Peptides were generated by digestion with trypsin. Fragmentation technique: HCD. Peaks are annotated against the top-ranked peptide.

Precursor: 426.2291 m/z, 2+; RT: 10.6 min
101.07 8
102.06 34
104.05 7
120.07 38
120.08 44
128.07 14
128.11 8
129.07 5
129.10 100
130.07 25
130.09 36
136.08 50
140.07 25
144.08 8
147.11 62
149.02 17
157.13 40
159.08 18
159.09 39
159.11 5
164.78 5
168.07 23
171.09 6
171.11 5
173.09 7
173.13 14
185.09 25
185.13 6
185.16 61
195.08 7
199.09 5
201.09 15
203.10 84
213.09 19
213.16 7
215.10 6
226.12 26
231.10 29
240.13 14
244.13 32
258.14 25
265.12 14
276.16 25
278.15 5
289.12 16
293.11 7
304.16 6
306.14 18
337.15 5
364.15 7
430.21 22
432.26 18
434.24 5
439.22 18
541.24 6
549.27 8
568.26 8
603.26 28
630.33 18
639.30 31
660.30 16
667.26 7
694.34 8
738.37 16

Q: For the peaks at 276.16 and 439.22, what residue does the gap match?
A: The match is tyrosine (Y): gap 163.06, residue mass 163.06.

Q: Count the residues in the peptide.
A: Number of residues: 7.

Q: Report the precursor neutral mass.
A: A neutral mass of 850.444 Da follows from (m/z − 1.00728) × 2.

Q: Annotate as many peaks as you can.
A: imm(E) = 102.06, y1-H2O = 129.10, y1-NH3 = 130.09, imm(Y) = 136.08, y1 = 147.11, a2 = 185.16, b2 = 213.16, y2-H2O = 258.14, y2 = 276.16, int(AEY) = 364.15, y3 = 439.22, y4 = 568.26, y5 = 639.30, y6 = 738.37

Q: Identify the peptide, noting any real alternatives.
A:
  IVAEYEK	secure, 99%